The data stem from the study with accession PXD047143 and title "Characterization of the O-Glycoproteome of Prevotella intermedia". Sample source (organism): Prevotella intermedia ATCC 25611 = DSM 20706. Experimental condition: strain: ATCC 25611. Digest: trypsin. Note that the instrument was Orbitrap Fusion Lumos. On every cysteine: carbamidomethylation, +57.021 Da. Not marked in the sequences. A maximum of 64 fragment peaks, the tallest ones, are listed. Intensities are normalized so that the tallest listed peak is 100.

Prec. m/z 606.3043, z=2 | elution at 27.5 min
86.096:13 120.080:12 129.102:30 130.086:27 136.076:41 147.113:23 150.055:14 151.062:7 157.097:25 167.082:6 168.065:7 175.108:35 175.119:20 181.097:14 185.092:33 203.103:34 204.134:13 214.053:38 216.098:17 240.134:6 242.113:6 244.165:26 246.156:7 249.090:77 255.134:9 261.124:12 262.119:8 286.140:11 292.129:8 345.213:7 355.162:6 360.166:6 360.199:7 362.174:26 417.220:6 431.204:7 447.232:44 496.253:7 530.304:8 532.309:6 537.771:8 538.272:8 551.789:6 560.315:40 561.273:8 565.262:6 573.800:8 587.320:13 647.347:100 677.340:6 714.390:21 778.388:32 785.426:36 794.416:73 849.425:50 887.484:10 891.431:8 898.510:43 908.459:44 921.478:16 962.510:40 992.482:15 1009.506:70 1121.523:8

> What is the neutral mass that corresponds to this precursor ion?
1210.594 Da, from (m/z − 1.00728) × 2.

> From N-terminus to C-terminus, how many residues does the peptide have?
Length: 11 residues.

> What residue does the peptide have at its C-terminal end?
It is arginine (R).

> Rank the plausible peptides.
TTTNFSLSNAR
Confidence: 0.99

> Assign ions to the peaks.
647.347 y6; 794.416 y7; 1009.506 y9; 908.459 y8; 447.232 y4; 560.315 y5; 175.108 a2; 203.103 b2; 185.092 b2-H2O; 175.119 y1; 216.098 int(TN); 992.482 y9-NH3; 86.096 immonium L/I; 120.080 immonium F; 286.140 b3-H2O; 891.431 y8-NH3; 262.119 int(NF); 496.253 y9-H2O++; 360.199 y3; 246.156 y2; 565.262 b5
Probable second peptide in the scan: TM(ox)IATM(ox)LNQR (2+, m/z 605.80): 249.090 b2; 362.174 b3; 417.220 y3; 530.304 y4; 677.340 y5; 778.388 y6; 849.425 y7; 962.510 y8